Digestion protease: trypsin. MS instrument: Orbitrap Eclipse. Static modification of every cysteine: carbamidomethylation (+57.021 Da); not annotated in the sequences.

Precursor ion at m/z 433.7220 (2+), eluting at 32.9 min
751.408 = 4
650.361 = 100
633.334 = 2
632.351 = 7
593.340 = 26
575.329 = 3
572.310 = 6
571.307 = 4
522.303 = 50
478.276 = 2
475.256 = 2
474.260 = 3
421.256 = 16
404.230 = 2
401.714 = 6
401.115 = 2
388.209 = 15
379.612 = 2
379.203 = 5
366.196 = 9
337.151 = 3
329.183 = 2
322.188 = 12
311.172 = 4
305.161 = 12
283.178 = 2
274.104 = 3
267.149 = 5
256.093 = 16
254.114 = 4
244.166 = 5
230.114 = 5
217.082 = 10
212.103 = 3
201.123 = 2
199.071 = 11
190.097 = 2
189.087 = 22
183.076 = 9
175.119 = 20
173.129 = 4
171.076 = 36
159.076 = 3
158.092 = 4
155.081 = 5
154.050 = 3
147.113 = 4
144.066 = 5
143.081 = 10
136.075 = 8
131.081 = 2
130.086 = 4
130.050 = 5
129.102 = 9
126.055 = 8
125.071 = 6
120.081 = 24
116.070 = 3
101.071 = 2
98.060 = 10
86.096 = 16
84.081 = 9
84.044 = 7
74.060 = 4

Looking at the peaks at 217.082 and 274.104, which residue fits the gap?
The spacing of 57.022 matches glycine (G), whose residue mass is 57.021.

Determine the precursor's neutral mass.
It is 865.429 Da, since (m/z − 1.00728) × 2 gives that value.

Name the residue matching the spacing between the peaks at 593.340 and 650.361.
With a residue mass of 57.021, glycine (G) matches the gap of 57.021.

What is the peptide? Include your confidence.
N(+0.98)TGATVFR
Chance of being right: 0.99

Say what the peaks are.
74.060 (immonium T), 120.081 (immonium F), 131.081 (int. TG-CO), 158.092 (y_1-NH3), 159.076 (int. TG), 173.129 (int. TV-CO), 175.119 (y_1), 189.087 (a_2), 199.071 (b_2-H2O), 201.123 (int. TV), 212.103 (int. TGA-H2O), 217.082 (b_2), 230.114 (int. TGA), 256.093 (b_3-H2O), 274.104 (b_3), 305.161 (y_2-NH3), 322.188 (y_2), 329.183 (int. GATV), 404.230 (y_3-NH3), 421.256 (y_3), 522.303 (y_4), 575.329 (y_5-H2O), 593.340 (y_5), 632.351 (y_6-H2O), 633.334 (y_6-NH3), 650.361 (y_6), 751.408 (y_7)

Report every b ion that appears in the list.
b2 and b3.

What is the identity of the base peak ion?
m/z 650.361 corresponds to y_6, i.e. the last 6 residues (GATVFR), charge 1+.

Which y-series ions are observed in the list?
y1, y2, y3, y4, y5, y6 and y7.

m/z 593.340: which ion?
The annotation at m/z 593.340 is y_5, which stands for the last 5 residues (ATVFR), charge 1+.